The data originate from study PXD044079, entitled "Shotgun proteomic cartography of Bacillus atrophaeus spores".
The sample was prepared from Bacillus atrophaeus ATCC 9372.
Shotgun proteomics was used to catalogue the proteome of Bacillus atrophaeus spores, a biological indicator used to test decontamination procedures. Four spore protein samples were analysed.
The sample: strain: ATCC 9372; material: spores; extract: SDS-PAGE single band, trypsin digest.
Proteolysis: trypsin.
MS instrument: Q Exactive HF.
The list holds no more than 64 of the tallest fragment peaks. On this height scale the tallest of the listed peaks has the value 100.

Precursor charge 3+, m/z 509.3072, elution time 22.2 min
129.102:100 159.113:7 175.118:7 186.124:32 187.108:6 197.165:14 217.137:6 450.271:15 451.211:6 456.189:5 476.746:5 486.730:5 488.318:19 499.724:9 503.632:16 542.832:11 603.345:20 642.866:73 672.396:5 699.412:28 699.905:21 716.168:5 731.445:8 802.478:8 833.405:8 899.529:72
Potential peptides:
- KIAEGKPAKDVLTR (prob. 99%)
Modifications: none
Chemical formula: C67H120N20O20
Calculated monoisotopic mass: 1524.8988 Da
Precursor error: +0.7 ppm
Intensity explained: 61%
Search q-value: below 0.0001
Protein: Alkaline phosphatase 4 (BATR1942_02305, A0ABM5LUH3)
Location: 360-373
Organism: Bacillus atrophaeus
Ions assigned: 642.87 is y12(2+); 899.53 is y8; 186.12 is y3-18(2+); 699.41 is y13(2+); 603.35 is y5; 488.32 is y4; 503.63 is precursor-17(3+); 450.27 is y8(2+); 542.83 is y10(2+); 802.48 is y7; 731.45 is y6; 175.12 is y1